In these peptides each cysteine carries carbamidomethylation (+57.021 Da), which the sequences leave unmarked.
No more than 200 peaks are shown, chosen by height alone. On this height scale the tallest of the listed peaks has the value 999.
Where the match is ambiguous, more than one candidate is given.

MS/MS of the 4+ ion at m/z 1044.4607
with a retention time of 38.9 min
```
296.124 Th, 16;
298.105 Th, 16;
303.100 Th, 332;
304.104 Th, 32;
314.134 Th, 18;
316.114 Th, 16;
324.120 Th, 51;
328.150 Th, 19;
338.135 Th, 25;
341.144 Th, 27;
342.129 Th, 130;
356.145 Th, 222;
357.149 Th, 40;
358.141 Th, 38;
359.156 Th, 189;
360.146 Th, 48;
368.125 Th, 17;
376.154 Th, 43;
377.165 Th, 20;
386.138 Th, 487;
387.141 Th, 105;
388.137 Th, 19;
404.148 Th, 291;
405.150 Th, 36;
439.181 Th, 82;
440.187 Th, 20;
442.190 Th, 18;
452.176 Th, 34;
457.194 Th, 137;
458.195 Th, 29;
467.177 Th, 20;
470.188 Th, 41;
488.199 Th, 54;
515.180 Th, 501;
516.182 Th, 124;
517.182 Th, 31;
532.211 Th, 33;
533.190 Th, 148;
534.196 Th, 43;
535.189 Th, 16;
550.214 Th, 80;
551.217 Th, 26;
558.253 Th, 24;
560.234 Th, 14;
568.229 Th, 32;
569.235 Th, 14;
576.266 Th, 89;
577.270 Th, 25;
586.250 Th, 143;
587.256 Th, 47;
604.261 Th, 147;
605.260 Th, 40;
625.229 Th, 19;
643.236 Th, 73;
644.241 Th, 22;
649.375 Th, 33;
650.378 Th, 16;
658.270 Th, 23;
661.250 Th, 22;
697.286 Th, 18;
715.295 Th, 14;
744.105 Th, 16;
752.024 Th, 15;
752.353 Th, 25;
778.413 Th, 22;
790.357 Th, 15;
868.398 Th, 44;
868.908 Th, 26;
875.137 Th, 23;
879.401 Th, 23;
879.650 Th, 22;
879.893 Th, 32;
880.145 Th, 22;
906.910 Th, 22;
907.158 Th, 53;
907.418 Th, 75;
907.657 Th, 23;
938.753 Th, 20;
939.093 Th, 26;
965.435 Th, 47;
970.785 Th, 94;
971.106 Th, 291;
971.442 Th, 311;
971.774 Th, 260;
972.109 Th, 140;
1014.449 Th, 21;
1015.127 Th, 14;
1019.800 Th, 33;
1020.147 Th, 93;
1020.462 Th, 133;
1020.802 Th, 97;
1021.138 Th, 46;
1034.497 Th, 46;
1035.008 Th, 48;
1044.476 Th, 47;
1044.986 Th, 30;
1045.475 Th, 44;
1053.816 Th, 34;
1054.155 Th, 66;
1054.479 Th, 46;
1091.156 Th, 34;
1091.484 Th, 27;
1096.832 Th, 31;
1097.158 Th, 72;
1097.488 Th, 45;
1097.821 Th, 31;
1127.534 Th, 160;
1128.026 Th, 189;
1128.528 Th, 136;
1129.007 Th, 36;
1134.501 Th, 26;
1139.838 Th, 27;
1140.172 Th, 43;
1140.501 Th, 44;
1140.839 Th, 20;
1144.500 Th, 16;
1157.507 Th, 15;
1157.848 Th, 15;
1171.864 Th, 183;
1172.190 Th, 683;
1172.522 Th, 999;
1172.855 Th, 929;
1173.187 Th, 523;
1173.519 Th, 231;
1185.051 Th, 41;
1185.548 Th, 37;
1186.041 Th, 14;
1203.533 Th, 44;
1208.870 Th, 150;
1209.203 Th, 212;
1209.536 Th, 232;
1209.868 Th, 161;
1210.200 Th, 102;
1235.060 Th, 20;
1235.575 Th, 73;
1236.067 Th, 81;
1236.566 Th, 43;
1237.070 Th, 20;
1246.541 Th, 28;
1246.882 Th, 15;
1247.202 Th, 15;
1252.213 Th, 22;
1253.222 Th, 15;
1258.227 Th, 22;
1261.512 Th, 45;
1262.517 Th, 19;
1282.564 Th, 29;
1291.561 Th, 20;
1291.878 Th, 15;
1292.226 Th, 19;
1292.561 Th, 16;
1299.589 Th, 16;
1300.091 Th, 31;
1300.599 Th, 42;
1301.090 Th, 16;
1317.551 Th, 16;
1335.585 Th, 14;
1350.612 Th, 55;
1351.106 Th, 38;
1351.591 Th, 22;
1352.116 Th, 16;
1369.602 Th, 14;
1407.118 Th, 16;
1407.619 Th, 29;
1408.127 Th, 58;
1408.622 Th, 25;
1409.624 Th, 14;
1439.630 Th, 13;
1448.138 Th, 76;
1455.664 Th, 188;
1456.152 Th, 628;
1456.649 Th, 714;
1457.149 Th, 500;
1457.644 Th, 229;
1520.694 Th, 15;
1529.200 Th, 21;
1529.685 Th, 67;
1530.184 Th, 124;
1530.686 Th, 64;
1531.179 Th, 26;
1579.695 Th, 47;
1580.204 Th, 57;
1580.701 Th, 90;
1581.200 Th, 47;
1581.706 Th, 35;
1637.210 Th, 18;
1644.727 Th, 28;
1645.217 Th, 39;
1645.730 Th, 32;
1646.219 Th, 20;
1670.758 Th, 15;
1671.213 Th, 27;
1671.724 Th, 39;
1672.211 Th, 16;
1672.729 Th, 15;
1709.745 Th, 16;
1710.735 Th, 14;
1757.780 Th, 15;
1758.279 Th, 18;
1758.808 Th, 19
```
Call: no peptide assigned

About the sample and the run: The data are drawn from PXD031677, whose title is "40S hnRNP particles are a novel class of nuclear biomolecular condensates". Organism of origin: Homo sapiens. Proteolysis was carried out with trypsin.